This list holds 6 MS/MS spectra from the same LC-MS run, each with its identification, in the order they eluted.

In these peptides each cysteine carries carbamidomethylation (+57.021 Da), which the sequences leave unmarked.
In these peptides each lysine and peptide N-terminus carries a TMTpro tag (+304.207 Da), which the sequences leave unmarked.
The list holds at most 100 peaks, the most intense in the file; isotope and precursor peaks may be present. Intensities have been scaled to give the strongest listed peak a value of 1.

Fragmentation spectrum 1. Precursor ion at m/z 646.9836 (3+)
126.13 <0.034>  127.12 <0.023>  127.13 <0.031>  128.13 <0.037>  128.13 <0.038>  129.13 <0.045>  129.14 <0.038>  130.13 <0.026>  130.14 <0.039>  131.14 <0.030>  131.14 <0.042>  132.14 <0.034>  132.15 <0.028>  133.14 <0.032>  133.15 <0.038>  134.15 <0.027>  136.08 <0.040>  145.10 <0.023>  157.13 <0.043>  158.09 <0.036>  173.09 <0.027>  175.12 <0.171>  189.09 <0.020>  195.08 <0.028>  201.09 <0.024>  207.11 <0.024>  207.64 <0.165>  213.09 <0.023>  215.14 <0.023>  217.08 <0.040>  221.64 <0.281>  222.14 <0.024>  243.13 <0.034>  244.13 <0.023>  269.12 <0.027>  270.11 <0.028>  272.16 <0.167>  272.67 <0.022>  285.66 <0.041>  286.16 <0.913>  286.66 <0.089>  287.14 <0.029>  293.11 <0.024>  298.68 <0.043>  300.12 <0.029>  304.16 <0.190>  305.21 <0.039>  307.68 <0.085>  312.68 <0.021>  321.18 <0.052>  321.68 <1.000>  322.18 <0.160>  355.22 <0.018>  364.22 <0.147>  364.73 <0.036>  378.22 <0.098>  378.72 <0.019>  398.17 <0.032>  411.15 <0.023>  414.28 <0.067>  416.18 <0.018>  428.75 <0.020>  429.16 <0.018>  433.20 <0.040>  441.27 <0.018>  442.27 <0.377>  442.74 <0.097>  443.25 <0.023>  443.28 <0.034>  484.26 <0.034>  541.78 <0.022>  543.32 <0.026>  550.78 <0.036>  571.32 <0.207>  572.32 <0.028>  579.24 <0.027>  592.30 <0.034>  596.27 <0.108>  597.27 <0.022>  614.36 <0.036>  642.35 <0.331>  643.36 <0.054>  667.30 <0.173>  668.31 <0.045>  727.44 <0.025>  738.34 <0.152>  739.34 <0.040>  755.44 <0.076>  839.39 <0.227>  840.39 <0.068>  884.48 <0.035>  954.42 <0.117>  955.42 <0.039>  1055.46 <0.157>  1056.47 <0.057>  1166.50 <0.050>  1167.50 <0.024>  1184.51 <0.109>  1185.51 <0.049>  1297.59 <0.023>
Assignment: HEAIETDTAAYEER 99%
Precursor error: -0.1 ppm
Share of listed intensity explained: 86%
Neutral mass: 1937.929 Da
Fragment assignments:
b3(2+)	321.68
b2(2+)	286.16
b1	442.27
b3	642.35
b1(2+)	221.64
y7	839.39
b2	571.32
y2	304.16
y5	667.30
y1	175.12
b3(2+) isotope	322.18
y9	1055.46
y6	738.34
y8	954.42
y10	1184.51
y4	596.27
b4(2+)	378.22
b5(2+)	442.74
b2(2+) isotope	286.66
b4	755.44
y7 isotope	840.39
a1	414.28
y9 isotope	1056.47
b3 isotope	643.36
y10-H2O	1166.50
y10 isotope	1185.51
y5 isotope	668.31
reporter ion	129.13
reporter ion	131.14
y3	433.20
y6 isotope	739.34
immonium Y	136.08
int TD	217.08
y8 isotope	955.42
reporter ion	130.14
cleaved tag	305.21
reporter ion	129.14
reporter ion	128.13
reporter ion	133.15
reporter ion	128.13
y1-NH3	158.09
b7(2+)	550.78
a3	614.36
b5	884.48
reporter ion	126.13
int IE	243.13
reporter ion	132.14
b6-H2O(2+)	484.26
b1 isotope	443.28
b8-H2O(2+)	592.30
reporter ion	133.14
reporter ion	127.13
reporter ion	131.14
y2-NH3	287.14
reporter ion	132.15
b2 isotope	572.32
y4-NH3	579.24
reporter ion	134.15
int TA	173.09
a2	543.32
reporter ion	130.13
a4	727.44
int EA	201.09
y10-H2O isotope	1167.50
int YE	293.11
b1(2+) isotope	222.14
y11	1297.59
reporter ion	127.12
int IE-CO	215.14
b5(2+) isotope	443.25
int TAA	244.13
int TA-CO	145.10
y4 isotope	597.27
b7-H2O(2+)	541.78
b3-H2O(2+)	312.68
int TD-CO	189.09
b4(2+) isotope	378.72
y3-NH3	416.18

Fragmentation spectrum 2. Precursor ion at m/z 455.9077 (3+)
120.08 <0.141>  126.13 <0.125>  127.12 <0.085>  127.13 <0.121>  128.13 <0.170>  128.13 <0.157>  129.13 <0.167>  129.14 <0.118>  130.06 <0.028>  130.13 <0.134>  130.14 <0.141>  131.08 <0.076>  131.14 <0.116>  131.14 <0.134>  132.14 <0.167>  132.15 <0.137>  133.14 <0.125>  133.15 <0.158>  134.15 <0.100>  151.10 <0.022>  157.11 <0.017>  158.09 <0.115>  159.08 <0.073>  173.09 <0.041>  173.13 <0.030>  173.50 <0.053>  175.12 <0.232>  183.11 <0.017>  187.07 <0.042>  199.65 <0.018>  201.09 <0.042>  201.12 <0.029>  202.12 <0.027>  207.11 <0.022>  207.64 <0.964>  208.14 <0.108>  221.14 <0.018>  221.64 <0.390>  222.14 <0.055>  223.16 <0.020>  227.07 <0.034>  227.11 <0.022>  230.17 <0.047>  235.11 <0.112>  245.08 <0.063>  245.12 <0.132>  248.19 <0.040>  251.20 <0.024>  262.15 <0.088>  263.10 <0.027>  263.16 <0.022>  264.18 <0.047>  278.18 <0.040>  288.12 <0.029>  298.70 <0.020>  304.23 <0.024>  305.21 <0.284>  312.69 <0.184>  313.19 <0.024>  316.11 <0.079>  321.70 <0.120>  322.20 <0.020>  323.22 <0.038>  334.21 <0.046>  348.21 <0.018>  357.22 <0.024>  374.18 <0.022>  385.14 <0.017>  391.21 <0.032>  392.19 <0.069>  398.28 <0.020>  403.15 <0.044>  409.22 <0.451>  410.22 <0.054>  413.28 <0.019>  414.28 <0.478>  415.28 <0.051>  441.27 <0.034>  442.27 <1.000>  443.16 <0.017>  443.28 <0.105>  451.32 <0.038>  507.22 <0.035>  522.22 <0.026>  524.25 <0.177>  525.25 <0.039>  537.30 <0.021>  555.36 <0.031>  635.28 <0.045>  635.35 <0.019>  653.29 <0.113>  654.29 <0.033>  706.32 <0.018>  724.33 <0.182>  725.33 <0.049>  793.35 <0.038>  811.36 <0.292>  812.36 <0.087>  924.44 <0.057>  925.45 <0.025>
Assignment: HLSAEDFSR 99%
Precursor error: +0.3 ppm
Share of listed intensity explained: 82%
Neutral mass: 1364.701 Da
Fragment assignments:
b1	442.27
a1	414.28
y3	409.22
b1(2+)	221.64
y7	811.36
cleaved tag	305.21
y1	175.12
b3-H2O(2+)	312.69
y6	724.33
y4	524.25
reporter ion	128.13
reporter ion	132.14
reporter ion	129.13
reporter ion	133.15
reporter ion	128.13
immonium F	120.08
reporter ion	130.14
reporter ion	132.15
reporter ion	130.13
reporter ion	131.14
y2-NH3	245.12
reporter ion	133.14
reporter ion	126.13
reporter ion	127.13
b3(2+)	321.70
reporter ion	129.14
reporter ion	131.14
y1-NH3	158.09
y5	653.29
int FS	235.11
b1 isotope	443.28
reporter ion	134.15
y2	262.15
y7 isotope	812.36
reporter ion	127.12
int AED	316.11
int SA-CO	131.08
int SA	159.08
y3-NH3	392.19
int ED	245.08
y8	924.44
b1(2+) isotope	222.14
y3 isotope	410.22
a1 isotope	415.28
y6 isotope	725.33
y5-H2O	635.28
int SAED	403.15
int AE	201.09
int AE-CO	173.09
b2(2+)	278.18
y4 isotope	525.25
y7-H2O	793.35
y4-NH3	507.22
int ED-H2O	227.07
y5 isotope	654.29
y3-H2O	391.21
b2	555.36
int LS-CO	173.13
int SAE	288.12
int LS	201.12
int DF	263.10
y8 isotope	925.45
b3-H2O(2+) isotope	313.19
b4(2+)	357.22
int FS-CO	207.11
b3(2+) isotope	322.20
y6-H2O	706.32
b4-H2O(2+)	348.21
int LS-H2O	183.11
y1-H2O	157.11

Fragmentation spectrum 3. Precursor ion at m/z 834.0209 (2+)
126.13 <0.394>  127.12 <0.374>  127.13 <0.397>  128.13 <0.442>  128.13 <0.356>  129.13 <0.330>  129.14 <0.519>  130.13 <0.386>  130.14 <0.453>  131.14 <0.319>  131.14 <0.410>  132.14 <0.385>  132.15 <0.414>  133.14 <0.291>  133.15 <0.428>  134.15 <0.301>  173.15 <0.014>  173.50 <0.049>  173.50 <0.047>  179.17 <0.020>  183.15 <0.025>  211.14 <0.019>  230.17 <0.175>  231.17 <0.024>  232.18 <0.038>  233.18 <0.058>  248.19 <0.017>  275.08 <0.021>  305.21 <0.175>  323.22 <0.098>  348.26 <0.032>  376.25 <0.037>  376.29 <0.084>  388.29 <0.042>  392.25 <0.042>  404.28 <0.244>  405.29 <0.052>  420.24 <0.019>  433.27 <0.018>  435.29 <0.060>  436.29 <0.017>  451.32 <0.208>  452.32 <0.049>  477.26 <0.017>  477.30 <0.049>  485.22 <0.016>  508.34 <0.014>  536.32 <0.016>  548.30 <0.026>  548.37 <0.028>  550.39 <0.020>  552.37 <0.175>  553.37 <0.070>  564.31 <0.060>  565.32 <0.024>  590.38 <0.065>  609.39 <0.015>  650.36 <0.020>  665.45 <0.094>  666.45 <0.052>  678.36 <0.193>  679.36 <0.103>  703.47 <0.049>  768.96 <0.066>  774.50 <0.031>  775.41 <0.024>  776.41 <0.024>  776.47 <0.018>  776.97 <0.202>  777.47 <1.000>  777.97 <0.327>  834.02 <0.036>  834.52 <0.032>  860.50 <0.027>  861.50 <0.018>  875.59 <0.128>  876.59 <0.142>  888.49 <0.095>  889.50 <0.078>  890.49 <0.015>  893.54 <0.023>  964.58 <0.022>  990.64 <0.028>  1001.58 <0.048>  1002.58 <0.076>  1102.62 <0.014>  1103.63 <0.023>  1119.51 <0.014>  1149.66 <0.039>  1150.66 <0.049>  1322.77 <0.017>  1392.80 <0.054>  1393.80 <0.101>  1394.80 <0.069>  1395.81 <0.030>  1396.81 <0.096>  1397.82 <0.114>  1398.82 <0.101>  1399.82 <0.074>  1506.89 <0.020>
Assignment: ATIIAGTANVK 90%
Precursor error: -0.1 ppm
Share of listed intensity explained: 57%
Neutral mass: 1666.027 Da
Fragment assignments:
reporter ion	129.14
reporter ion	130.14
reporter ion	128.13
reporter ion	133.15
reporter ion	132.15
reporter ion	131.14
reporter ion	127.13
reporter ion	126.13
reporter ion	130.13
reporter ion	132.14
reporter ion	127.12
reporter ion	128.13
reporter ion	129.13
reporter ion	131.14
reporter ion	134.15
reporter ion	133.14
y1	451.32
cleaved tag	305.21
b3	590.38
b2	477.30
b4	703.47
y1 isotope	452.32
b1	376.25
precursor(2+)	834.02
a1	348.26
precursor(2+) isotope	834.52
b5	774.50
y6	893.54
y7	964.58
y2	550.39

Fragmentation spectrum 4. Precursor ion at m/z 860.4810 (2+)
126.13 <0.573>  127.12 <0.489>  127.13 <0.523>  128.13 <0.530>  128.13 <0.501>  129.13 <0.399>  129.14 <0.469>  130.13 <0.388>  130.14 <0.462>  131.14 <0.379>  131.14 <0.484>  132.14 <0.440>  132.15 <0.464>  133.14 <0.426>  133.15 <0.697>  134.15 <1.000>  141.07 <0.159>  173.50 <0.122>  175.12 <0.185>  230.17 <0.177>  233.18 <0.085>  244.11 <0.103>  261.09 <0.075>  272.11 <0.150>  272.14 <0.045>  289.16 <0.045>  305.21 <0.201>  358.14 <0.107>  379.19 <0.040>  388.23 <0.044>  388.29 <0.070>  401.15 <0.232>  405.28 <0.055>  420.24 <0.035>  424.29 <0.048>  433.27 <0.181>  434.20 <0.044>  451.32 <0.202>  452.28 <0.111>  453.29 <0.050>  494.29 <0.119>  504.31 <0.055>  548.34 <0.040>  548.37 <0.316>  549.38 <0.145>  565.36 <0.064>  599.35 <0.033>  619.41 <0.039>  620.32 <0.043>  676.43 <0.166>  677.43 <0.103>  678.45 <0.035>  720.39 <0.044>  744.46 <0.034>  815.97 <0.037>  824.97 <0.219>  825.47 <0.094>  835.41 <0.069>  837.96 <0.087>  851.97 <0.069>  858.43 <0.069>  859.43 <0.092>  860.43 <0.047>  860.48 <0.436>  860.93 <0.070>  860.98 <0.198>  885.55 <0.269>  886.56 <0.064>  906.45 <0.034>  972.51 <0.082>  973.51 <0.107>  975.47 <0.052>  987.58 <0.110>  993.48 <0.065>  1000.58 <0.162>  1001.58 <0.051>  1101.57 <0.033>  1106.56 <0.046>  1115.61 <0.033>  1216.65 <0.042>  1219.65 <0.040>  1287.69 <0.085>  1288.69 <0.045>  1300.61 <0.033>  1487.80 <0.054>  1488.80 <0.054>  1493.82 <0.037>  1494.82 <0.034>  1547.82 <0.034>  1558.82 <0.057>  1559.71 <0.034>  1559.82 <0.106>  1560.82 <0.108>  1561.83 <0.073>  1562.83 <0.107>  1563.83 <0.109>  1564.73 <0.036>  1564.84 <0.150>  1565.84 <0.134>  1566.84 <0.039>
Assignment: QATDDASLLIVNR 99%
Precursor error: -0.8 ppm
Share of listed intensity explained: 68%
Neutral mass: 1718.947 Da
Fragment assignments:
reporter ion	134.15
reporter ion	133.15
reporter ion	126.13
reporter ion	128.13
reporter ion	127.13
reporter ion	128.13
reporter ion	127.12
reporter ion	131.14
reporter ion	129.14
reporter ion	132.15
reporter ion	130.14
reporter ion	132.14
precursor(2+)	860.48
reporter ion	133.14
reporter ion	129.13
reporter ion	130.13
reporter ion	131.14
y8	885.55
cleaved tag	305.21
precursor(2+) isotope	860.98
y1	175.12
b1	433.27
y9	1000.58
y12	1287.69
precursor-NH3(2+)	851.97
b5	835.41
b7	993.48
y8 isotope	886.56
b2	504.31
a1	405.28
b7-H2O	975.47
y9 isotope	1001.58
b8	1106.56
y12 isotope	1288.69
y2	289.16
y2-NH3	272.14
y3	388.23
b4	720.39
y11	1216.65
b9	1219.65
b6	906.45
y10	1115.61

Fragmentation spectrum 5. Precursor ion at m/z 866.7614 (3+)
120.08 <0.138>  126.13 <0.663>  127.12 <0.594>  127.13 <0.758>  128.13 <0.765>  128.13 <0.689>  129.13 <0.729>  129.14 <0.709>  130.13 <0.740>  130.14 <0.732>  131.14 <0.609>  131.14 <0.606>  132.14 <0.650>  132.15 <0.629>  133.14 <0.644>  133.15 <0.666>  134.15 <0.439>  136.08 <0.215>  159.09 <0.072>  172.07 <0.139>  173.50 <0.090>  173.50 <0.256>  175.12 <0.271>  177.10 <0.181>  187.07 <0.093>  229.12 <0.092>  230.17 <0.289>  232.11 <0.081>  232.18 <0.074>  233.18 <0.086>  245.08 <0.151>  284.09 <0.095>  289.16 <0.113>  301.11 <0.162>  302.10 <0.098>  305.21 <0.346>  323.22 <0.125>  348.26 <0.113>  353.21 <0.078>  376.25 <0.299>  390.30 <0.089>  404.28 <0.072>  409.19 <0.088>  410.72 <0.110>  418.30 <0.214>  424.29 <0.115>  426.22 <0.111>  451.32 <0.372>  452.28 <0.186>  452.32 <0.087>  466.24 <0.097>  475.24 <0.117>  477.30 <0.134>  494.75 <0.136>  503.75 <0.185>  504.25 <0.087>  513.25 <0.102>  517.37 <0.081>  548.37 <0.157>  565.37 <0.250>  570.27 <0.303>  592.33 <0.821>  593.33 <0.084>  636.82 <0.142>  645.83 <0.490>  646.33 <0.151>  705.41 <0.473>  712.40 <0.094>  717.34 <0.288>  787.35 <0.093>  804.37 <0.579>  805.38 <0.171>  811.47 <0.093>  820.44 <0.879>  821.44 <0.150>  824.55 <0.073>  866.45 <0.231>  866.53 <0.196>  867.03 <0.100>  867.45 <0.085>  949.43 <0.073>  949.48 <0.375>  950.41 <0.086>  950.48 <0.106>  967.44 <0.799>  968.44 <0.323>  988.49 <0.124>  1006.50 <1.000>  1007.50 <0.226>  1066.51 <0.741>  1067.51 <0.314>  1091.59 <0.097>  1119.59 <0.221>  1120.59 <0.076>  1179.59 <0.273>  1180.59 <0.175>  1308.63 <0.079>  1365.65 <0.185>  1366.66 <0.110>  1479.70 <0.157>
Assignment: ATDLDEGLNGEIVYSFGSHNR 99%
Precursor error: -2.3 ppm
Share of listed intensity explained: 81%
Neutral mass: 2597.262 Da
Fragment assignments:
b7	1006.50
b5	820.44
b3	592.33
y8	967.44
reporter ion	128.13
reporter ion	127.13
y9	1066.51
reporter ion	130.13
reporter ion	130.14
reporter ion	129.13
reporter ion	129.14
reporter ion	128.13
reporter ion	133.15
reporter ion	126.13
reporter ion	132.14
reporter ion	133.14
reporter ion	132.15
reporter ion	131.14
reporter ion	131.14
reporter ion	127.12
y7	804.37
b4	705.41
reporter ion	134.15
b6	949.48
cleaved tag	305.21
y8 isotope	968.44
y9 isotope	1067.51
y5	570.27
b1	376.25
y6	717.34
y10	1179.59
y1	175.12
b7 isotope	1007.50
b8	1119.59
immonium Y	136.08
y12	1365.65
y10 isotope	1180.59
y7 isotope	805.38
int NGE	301.11
y13	1479.70
int DE	245.08
b5 isotope	821.44
int NG	172.07
immonium F	120.08
b2	477.30
b7-H2O	988.49
y2	289.16
a1	348.26
y3	426.22
y12 isotope	1366.66
b6 isotope	950.48
y4	513.25
int DEG	302.10
a8	1091.59
int DEG-H2O	284.09
int EG	187.07
y7-NH3	787.35
int DL	229.12
y3-NH3	409.19
y8-NH3	950.41
b3 isotope	593.33
y11	1308.63
b8 isotope	1120.59
y8-H2O	949.43

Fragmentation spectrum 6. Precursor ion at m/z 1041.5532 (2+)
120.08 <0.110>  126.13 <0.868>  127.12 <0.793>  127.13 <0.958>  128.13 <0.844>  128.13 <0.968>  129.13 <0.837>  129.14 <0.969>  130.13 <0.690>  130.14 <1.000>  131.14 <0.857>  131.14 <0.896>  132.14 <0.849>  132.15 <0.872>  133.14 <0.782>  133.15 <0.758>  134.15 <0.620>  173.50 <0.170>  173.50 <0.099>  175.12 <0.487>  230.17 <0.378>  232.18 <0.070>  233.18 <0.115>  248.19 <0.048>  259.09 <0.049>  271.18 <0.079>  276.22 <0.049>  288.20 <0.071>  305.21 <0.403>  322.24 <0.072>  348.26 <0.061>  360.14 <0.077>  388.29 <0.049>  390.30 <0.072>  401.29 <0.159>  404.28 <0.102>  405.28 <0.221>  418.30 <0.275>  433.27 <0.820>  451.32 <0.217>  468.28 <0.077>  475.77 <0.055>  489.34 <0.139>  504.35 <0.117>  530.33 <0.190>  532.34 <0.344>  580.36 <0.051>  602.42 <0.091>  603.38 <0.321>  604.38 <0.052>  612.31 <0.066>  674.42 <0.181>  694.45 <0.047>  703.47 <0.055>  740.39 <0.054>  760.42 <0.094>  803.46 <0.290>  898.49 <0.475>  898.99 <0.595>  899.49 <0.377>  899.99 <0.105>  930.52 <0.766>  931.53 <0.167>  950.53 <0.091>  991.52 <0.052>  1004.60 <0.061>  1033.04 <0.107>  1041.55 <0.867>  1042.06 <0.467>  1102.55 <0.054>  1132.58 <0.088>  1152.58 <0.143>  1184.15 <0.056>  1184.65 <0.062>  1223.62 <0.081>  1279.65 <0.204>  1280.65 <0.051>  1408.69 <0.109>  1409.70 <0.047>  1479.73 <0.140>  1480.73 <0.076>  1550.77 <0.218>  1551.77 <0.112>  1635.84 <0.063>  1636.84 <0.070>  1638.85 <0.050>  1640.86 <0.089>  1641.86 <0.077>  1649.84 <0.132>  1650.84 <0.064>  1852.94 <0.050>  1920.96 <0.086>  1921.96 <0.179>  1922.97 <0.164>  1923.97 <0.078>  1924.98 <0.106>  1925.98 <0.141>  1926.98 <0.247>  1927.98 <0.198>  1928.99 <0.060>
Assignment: QVAAEFSDAVTEEILR 99%
Precursor error: -2.3 ppm
Share of listed intensity explained: 78%
Neutral mass: 2081.092 Da
Fragment assignments:
reporter ion	130.14
reporter ion	129.14
reporter ion	128.13
reporter ion	127.13
reporter ion	131.14
reporter ion	132.15
reporter ion	126.13
precursor(2+)	1041.55
reporter ion	131.14
reporter ion	132.14
reporter ion	128.13
reporter ion	129.13
b1	433.27
reporter ion	127.12
reporter ion	133.14
y8	930.52
reporter ion	133.15
reporter ion	130.13
reporter ion	134.15
y1	175.12
precursor(2+) isotope	1042.06
cleaved tag	305.21
b2	532.34
b3	603.38
b5	803.46
a1	405.28
y14	1550.77
y11	1279.65
y4	530.33
b4	674.42
y8 isotope	931.53
y3	401.29
b8	1152.58
y13	1479.73
y15	1649.84
a2	504.35
y14 isotope	1551.77
immonium F	120.08
y12	1408.69
precursor-NH3(2+)	1033.04
y6	760.42
b6	950.53
y10	1132.58
b9	1223.62
y2-NH3	271.18
int TEE	360.14
y13 isotope	1480.73
y2	288.20
y15 isotope	1650.84
b3 isotope	604.38
y11 isotope	1280.65
int EE	259.09
y12 isotope	1409.70

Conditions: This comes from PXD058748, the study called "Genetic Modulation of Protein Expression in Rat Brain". The biological source of the sample is Rattus norvegicus. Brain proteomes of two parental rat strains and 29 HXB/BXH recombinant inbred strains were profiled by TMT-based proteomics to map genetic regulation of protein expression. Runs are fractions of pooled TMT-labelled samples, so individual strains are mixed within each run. Sample details: material: whole brain. The sample was digested using trypsin. Instrument: Orbitrap Fusion (fragmentation by HCD).